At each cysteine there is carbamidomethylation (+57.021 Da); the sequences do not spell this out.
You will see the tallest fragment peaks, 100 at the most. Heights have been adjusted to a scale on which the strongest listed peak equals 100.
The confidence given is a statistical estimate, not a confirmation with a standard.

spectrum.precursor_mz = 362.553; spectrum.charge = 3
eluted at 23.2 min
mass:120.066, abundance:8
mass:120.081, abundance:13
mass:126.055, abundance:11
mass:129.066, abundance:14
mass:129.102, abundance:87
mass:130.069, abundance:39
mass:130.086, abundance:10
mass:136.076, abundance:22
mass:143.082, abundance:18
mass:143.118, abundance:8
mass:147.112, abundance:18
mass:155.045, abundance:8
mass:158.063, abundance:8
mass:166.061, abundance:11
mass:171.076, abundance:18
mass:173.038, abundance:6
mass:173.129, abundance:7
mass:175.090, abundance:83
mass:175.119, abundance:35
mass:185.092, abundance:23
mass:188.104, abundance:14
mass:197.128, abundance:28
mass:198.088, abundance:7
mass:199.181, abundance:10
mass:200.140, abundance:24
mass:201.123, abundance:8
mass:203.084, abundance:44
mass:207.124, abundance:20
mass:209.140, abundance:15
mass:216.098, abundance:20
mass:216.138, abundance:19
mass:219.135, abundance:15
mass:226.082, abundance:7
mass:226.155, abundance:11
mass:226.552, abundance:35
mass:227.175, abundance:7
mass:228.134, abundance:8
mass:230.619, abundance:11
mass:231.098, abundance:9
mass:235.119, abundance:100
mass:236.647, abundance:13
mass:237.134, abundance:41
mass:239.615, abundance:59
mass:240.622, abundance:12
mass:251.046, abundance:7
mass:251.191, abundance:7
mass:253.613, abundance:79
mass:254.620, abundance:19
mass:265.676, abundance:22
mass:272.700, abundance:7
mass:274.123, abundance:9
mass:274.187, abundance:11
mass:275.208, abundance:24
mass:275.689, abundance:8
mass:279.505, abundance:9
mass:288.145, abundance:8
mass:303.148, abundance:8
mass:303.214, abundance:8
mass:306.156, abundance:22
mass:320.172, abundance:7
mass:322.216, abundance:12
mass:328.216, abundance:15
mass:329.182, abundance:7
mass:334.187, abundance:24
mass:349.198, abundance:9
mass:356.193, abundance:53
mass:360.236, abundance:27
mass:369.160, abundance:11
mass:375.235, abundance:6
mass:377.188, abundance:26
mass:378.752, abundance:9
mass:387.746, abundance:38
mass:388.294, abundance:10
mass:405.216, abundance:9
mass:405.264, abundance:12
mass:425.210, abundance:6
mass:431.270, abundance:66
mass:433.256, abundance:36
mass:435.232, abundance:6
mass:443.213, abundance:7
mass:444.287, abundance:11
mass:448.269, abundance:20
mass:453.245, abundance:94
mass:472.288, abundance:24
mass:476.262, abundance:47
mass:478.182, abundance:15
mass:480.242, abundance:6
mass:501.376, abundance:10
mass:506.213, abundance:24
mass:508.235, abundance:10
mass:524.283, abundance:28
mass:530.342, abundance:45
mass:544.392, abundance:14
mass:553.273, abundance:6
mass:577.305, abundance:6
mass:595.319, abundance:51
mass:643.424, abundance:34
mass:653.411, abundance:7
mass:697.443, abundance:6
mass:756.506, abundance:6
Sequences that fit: {"NTNLLVAGKR": "99%"}
Modifications: none; Chemical formula: C46H84N16O14; Monoisotopic mass: 1084.6353 Da; Intensity explained: 16%; Source protein: Adenosylhomocysteinase (Ferpe_0375, H9UAH2); Residues: 194-203; Organism: Fervidobacterium pennivorans; Precursor neutral mass: 1084.637 Da
Peak annotations:
m/z 175.119: y1
m/z 303.214: y2
m/z 360.236: y3
m/z 431.270: y4
m/z 216.138: y4++
m/z 530.342: y5
m/z 265.676: y5++
m/z 643.424: y6
m/z 322.216: y6++
m/z 756.506: y7
m/z 378.752: y7++
m/z 216.098: b2
m/z 198.088: b2-H2O
m/z 425.210: b4-H2O
m/z 188.104: a2

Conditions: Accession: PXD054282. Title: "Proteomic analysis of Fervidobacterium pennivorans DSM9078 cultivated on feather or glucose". The sample was taken from Fervidobacterium pennivorans DSM 9078. Sample details: strain: DSM 9078; genome: CP003260. Enzyme used for proteolysis: trypsin. The data come from Orbitrap Exploris 480.